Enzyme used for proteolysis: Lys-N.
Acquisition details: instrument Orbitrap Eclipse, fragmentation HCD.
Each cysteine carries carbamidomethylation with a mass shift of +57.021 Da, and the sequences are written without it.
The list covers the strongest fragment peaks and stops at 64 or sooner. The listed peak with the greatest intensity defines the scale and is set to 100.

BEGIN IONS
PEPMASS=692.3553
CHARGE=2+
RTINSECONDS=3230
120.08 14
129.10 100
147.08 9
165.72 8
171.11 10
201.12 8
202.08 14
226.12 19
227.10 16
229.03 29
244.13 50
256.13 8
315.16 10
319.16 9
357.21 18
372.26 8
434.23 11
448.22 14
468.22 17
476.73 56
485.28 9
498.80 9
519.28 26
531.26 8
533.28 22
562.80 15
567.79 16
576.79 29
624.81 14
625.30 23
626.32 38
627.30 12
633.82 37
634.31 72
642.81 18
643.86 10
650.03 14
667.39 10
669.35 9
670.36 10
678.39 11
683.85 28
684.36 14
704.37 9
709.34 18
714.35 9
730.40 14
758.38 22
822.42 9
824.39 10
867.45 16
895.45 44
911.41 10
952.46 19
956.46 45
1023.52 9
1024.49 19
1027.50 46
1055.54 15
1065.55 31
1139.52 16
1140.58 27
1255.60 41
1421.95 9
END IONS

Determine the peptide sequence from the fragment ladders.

Converting the precursor at m/z 692.3553 (2+) to neutral mass gives 1382.696 Da.

Beginning at water plus a proton (19.018), read the y ions from the C-terminus:
y? 319.16: +300.14 = tentatively H + Y, or N + W, order unknown
y? 626.32: +307.16 = an unread stretch
y? 956.46: +330.14 = an unread stretch
y? 1027.50: +71.04 = A
y? 1140.58: +113.08 = L/I
y? 1255.60: +115.02 = D
MH+ - last y ion: 128.10 = K

b ladder as read from the N-terminus, with a proton (1.007) as the base:
b2 244.13: +243.12 = tentatively D + K, or R + S, order unknown
b3 357.21: +113.08 = L/I
b? 485.28: +128.07 = tentatively Q, or A + G, order unknown
b? 758.38: +273.10 = tentatively C(+57.02) + L/I, or S + W, order unknown
b? 895.45: +137.07 = H
b? 952.46: +57.01 = G
b? 1065.55: +113.09 = L/I
From the last b ion up to MH+ less water: 300.14 = an unread stretch

b 485.28 plus y 956.46 differs from the neutral mass plus two protons by 57.03 = G

What the steps support is KDLAG{273.10}HGL{300.14}; they leave the rest open. L is written for L/I.

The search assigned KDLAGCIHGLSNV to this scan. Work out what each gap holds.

273.10: C(cam)I, 273.115 by calculation
300.14: SNV, 300.143 by calculation
Peptide mass: 1382.698 Da (calculated).

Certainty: 99%
Interpreted peaks: 319.16 is y3+, 626.32 is y6+, 956.46 is y9+, 1027.50 is y10+, 1140.58 is y11+, 1255.60 is y12+, 244.13 is b2+, 357.21 is b3+, 485.28 is b5+, 758.38 is b7+, 895.45 is b8+, 448.22 is b8++, 952.46 is b9+, 476.73 is b9++, 1065.55 is b10+, 533.28 is b10++, 576.79 is b11++, 633.82 is b12++, 226.12 is b2-H2O+, 227.10 is b2-NH3+, 627.30 is b6-H2O+, 468.22 is b9-NH3++, 567.79 is b11-H2O++, 624.81 is b12-H2O++, 625.30 is b12-NH3++, 867.45 is a8+, 683.85 is precursor-NH3++, 171.11 is GL internal, 201.12 is LS internal, 202.08 is SN internal, 315.16 is LSN internal